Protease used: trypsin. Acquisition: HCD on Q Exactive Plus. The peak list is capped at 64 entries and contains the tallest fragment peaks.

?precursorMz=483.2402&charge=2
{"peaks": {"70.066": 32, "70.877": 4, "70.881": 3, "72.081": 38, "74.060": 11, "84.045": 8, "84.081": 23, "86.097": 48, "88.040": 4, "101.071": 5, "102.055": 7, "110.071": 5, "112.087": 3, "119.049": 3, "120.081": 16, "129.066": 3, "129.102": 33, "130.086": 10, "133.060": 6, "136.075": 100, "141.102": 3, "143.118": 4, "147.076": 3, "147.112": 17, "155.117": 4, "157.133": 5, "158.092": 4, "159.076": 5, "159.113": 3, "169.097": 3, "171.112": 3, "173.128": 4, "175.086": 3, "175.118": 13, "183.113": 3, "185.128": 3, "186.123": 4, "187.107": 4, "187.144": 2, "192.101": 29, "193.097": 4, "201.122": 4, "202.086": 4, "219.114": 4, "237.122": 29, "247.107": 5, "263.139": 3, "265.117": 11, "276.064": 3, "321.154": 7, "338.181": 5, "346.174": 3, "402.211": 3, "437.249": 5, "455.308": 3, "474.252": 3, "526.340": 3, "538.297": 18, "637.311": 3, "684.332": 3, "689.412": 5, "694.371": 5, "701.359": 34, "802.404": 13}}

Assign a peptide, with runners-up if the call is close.
YTYTVYR (confidence 99%)

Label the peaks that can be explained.
ion	m/z
Imm-Y	136.075
Imm-V	72.081
y5	701.359
a2	237.122
y4	538.297
y6	802.404
y1	175.118
b2	265.117
Imm-T	74.060
y2-NH3	321.154
b2-H2O	247.107
y2	338.181
y3	437.249
int. TV	201.122
y1-NH3	158.092
int. TV-CO	173.128
Imm-R-NH3	112.087
int. TV-H2O	183.113
int. VY	263.139
y5-NH3	684.332

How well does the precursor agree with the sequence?
The expected m/z is 483.2400, making the error +0.4 ppm.

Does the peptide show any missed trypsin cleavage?
None.

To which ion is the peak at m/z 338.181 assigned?
That peak, m/z 338.181, is y2: the last 2 residues (YR), charge 1+.